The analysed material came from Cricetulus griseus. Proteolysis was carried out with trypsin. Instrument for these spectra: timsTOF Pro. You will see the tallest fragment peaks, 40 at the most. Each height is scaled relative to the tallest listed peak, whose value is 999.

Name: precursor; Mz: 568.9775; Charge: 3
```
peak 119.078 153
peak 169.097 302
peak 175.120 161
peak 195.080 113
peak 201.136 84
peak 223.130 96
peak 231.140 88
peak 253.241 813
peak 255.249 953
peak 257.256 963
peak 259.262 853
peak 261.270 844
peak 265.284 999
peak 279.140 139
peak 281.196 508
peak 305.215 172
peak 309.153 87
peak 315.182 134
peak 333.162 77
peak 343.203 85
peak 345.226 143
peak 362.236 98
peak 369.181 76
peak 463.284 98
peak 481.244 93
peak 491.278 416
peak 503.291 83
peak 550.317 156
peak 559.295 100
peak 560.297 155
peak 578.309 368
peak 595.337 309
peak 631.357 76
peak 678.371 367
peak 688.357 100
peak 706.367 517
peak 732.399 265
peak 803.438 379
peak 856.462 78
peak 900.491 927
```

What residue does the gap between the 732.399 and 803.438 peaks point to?
They sit 71.039 apart, and that matches alanine (A) (residue mass 71.037).

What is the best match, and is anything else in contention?
[TMTpro]-GESQVPATQTVQR - 99%

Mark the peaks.
y1 175.120 | y4 503.291 | y5 631.357 | y6 732.399 | y7 803.438 | y8 900.491 | b1 362.236 | b2 491.278 | b3 578.309 | b4 706.367 | b3-H2O 560.297 | b4-H2O 688.357 | a2 463.284 | a3 550.317 | a4 678.371 | whole tag 305.215